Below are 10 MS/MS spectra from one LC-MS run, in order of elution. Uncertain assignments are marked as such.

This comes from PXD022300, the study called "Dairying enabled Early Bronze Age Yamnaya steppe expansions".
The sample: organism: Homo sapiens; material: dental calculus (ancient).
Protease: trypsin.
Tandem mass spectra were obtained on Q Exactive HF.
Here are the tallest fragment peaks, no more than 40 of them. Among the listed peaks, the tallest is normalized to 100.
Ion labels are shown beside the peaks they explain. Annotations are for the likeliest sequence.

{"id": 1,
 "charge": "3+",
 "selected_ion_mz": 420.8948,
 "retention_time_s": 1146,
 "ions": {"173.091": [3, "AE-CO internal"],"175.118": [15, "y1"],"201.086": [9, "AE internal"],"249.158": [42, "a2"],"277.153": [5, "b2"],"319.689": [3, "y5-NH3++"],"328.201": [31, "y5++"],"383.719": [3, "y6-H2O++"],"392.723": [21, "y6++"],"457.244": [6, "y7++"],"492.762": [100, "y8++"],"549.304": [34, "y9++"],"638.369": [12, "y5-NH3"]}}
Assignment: YLAEEPINRR (0.98)
Mods: none
Elemental formula: C55H89N17O17
Explained intensity: 100%

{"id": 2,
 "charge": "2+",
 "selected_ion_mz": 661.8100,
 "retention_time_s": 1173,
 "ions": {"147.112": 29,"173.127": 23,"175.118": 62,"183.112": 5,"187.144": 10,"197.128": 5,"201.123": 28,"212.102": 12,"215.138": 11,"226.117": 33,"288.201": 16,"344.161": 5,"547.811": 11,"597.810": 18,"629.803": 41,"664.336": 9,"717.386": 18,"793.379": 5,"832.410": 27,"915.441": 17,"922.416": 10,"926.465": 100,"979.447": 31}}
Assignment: no reliable match

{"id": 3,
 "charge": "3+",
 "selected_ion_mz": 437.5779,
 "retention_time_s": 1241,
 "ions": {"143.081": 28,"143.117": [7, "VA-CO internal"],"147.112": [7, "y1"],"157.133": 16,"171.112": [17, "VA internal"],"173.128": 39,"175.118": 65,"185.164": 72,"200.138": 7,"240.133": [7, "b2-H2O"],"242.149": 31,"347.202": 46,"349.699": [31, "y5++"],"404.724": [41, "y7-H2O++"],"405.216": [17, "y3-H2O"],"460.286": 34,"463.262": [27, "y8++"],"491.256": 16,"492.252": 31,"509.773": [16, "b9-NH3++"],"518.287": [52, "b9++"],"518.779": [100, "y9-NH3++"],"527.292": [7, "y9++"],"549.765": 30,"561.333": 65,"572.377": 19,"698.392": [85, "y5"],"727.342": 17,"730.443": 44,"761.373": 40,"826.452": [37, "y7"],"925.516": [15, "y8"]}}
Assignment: EKQVAGKFFEK (0.60); something else (0.40)

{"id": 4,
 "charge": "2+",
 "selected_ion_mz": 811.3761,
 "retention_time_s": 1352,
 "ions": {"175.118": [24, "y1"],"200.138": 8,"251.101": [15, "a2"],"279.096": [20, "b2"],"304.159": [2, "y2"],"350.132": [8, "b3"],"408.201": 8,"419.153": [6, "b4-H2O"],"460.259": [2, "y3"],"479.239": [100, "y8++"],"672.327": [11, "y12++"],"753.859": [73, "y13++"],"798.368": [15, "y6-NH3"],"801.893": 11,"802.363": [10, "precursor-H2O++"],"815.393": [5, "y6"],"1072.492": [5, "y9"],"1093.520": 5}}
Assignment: DYASIDAAPEERER (0.99)
Mods: none
Elemental formula: C67H104N20O27
Explained intensity: 90%

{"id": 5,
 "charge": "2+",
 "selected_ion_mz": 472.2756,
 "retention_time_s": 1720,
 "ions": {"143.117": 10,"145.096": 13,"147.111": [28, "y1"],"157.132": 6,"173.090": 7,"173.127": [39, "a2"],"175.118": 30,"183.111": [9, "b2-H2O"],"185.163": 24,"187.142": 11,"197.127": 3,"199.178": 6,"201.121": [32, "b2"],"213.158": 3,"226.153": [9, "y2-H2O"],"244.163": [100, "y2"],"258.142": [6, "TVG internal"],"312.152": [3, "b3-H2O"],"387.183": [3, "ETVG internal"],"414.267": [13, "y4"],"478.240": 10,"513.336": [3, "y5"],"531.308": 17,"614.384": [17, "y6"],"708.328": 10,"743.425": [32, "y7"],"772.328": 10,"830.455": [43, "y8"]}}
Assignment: LSETVGIPK (0.99)
Mods: none
Elemental formula: C42H74N10O14
Explained intensity: 68%

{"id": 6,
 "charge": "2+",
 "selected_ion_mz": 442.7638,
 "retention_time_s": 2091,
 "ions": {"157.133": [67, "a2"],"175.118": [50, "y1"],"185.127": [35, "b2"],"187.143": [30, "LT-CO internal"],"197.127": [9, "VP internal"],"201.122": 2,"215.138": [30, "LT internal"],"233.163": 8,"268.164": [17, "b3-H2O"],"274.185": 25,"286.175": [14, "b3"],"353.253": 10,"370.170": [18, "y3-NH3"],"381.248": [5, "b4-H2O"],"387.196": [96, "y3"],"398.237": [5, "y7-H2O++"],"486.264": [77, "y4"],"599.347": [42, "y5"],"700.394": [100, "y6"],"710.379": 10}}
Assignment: ALTLVPDR (0.85); something else (0.15)
Mods: none
Elemental formula: C39H69N11O12
Explained intensity: 91%

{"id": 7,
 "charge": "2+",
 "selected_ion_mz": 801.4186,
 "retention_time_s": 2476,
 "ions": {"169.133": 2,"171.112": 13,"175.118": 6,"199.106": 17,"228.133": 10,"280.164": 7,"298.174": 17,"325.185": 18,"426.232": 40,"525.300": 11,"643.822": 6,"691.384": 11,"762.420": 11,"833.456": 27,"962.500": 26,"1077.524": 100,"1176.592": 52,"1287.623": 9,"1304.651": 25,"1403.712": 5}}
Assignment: unassigned

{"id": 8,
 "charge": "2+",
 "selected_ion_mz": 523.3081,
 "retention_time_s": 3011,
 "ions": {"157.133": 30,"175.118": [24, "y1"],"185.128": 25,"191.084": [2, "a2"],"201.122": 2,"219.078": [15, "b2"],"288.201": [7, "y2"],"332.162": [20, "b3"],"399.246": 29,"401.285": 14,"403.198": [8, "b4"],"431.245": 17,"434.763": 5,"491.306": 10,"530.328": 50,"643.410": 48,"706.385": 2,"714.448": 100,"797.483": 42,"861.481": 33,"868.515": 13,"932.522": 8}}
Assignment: MSLALKNIR (0.85); something else (0.15)
Mods: none
Elemental formula: C45H84N14O12S
Explained intensity: 15%

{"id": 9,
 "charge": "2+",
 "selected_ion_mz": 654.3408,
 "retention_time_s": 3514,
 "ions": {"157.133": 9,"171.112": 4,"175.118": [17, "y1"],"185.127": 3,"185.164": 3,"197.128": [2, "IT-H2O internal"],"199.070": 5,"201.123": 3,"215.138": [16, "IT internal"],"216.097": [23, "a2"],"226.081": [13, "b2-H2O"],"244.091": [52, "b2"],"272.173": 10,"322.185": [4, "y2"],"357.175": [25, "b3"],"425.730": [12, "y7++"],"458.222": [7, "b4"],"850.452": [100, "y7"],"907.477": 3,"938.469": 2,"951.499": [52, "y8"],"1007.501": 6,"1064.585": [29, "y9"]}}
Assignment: NEITPGNFIFR (0.90)
Mods: none
Elemental formula: C60H90N16O17
Explained intensity: 88%

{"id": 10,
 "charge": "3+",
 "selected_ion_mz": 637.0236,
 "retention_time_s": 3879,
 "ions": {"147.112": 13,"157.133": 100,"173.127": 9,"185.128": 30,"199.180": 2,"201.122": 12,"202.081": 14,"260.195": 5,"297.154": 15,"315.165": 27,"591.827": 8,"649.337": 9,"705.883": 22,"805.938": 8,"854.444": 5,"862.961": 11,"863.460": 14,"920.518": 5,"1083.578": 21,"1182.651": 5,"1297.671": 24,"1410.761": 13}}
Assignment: no confident match